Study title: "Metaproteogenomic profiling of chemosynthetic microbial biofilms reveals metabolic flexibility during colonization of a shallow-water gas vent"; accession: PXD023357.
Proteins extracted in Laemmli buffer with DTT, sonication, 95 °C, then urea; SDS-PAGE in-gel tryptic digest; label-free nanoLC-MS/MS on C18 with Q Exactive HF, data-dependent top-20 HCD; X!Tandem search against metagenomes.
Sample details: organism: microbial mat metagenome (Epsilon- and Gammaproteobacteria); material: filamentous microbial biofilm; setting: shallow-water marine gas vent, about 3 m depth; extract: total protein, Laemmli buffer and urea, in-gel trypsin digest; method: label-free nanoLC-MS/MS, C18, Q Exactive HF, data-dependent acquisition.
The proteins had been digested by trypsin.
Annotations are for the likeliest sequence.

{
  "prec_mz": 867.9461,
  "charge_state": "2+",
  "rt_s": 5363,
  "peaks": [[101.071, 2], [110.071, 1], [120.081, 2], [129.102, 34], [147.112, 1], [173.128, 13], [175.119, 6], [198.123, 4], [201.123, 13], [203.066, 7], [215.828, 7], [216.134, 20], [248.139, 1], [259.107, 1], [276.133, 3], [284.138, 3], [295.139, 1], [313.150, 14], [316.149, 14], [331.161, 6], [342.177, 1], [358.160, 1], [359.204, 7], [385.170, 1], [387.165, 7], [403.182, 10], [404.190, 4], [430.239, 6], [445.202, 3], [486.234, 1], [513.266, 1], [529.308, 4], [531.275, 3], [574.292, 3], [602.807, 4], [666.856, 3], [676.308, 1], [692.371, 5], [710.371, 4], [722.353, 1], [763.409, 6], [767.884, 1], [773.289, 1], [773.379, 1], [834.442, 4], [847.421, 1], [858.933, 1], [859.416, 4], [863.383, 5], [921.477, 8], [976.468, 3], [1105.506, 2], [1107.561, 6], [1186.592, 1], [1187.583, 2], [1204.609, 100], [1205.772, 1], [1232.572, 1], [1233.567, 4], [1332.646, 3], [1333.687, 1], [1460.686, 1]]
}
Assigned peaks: 175.119 -> y1; 359.204 -> y3; 430.239 -> y4; 529.308 -> y5; 692.371 -> y6; 763.409 -> y7; 834.442 -> y8; 921.477 -> y9; 1107.561 -> y10; 1204.609 -> y11; 602.807 -> y11 2+; 666.856 -> y12 2+; 710.371 -> y13 2+; 767.884 -> y14 2+; 201.123 -> b2; 316.149 -> b3; 403.182 -> b4; 531.275 -> b5; 342.177 -> y3-NH3; 1186.592 -> y11-H2O; 1187.583 -> y11-NH3; 385.170 -> b4-H2O; 513.266 -> b5-H2O; 173.128 -> a2; 858.933 -> prec-H2O 2+; 198.123 -> SK-H2O internal; 203.066 -> DS internal; 216.134 -> SK internal; 284.138 -> PW internal; 313.150 -> DSK-H2O internal; 331.161 -> DSK internal; 676.308 -> PWSAAY internal
Sequences that fit:
1. SLDSKPWSAAYVAPSR: 0.99
Modified residues: none
Precursor mass error: +2.3 ppm
Matched intensity: 73%
Cleavages seen: 13 of 15
Precursor neutral mass: 1733.878 Da